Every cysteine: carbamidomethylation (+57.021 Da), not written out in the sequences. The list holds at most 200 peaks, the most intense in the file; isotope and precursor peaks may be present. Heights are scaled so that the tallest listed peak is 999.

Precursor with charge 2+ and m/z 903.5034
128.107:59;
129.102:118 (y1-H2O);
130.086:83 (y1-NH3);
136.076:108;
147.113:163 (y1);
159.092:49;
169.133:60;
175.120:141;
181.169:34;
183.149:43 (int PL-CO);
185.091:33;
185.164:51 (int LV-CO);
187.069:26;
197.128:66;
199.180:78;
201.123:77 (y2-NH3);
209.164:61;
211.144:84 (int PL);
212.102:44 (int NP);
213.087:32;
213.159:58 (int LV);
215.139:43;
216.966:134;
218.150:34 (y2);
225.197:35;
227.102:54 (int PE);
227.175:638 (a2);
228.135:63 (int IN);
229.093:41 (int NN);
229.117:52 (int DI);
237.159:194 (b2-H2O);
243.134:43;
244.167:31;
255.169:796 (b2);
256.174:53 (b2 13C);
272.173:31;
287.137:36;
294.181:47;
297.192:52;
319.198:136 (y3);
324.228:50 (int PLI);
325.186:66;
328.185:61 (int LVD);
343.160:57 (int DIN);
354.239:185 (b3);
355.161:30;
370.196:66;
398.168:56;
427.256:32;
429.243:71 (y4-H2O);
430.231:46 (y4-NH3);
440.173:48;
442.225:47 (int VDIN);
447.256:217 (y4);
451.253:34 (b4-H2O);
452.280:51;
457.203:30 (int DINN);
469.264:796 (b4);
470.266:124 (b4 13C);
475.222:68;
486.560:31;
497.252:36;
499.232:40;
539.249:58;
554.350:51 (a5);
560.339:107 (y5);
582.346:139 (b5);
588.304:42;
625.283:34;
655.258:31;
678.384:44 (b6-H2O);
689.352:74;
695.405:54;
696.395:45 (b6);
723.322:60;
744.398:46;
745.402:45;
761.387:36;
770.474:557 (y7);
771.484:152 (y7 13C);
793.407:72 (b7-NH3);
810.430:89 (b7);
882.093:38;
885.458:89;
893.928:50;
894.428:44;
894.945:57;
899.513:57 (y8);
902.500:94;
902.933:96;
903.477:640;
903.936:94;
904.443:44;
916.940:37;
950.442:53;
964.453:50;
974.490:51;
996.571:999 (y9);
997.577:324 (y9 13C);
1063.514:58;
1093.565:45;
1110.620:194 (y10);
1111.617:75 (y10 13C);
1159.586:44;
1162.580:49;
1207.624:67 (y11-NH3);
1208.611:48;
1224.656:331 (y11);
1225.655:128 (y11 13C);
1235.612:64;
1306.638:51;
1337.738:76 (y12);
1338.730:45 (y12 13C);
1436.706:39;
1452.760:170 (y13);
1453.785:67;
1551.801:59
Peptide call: (+42.01)-VLVDINNPEPLIQTAK
Confidence: fairly high, 85%
Elemental formula: C81H136N20O26
Calculated mass: 1804.9935 Da
Precursor error: -0.7 ppm
Bond coverage: 13 of 15
Protein match: T-complex protein 1 subunit epsilon (Cct5, P80316)
Residues: 155-170
Protein's organism: Mus musculus
Measured neutral mass: 1804.992 Da
Residues whose order the peaks leave open: V1-L2, P10-L11

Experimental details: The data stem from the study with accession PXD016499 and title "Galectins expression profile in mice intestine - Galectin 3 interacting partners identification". organism=Mus musculus. Sample conditions: strain: C57BL/6; material: jejunum enterocytes. Proteins were digested with trypsin. Precursors were fragmented using HCD.